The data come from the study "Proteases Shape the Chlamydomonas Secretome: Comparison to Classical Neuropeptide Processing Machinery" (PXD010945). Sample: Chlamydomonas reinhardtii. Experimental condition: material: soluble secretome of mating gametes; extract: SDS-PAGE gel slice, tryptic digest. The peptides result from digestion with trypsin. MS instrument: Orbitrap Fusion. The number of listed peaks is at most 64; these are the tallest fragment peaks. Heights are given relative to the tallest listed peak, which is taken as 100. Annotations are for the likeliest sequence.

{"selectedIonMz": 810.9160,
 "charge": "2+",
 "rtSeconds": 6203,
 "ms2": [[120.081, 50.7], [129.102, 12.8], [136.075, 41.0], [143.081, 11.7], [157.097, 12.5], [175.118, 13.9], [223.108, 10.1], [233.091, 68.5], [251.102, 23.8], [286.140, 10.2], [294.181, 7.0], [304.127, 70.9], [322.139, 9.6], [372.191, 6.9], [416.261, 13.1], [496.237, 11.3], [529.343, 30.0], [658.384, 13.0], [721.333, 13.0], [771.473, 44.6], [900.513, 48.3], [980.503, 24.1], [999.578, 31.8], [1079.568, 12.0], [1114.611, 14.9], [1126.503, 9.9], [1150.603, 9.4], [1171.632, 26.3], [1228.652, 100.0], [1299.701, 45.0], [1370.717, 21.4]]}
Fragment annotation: 175.118 [y1+] | 416.261 [y4+] | 529.343 [y5+] | 658.384 [y6+] | 771.473 [y7+] | 900.513 [y8+] | 999.578 [y9+] | 1114.611 [y10+] | 1171.632 [y11+] | 1228.652 [y12+] | 1299.701 [y13+] | 1370.717 [y14+] | 251.102 [b2+] | 322.139 [b3+] | 233.091 [b2-H2O+] | 304.127 [b3-H2O+] | 223.108 [a2+] | 143.081 [AA internal] | 136.075 [imm. Y]
Peptide: YSAAGGDVELELGALR
Match confidence: 0.99
PTMs: none | Molecular formula: C70H113N19O25 | Monoisotopic mass: 1619.8155 Da | Explained intensity: 78% | Bonds covered: 12 of 15 | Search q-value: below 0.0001 | Organism: Chlamydomonas reinhardtii
Looks chimeric with: GVEVSAVGLSGAVSDFK (2+, m/z 811.42): 157.097 [b2+] | 286.140 [b3+] | 294.181 [y2+] | 496.237 [y4+] | 980.503 [y10+] | 1079.568 [y11+] | 1150.603 [y12+]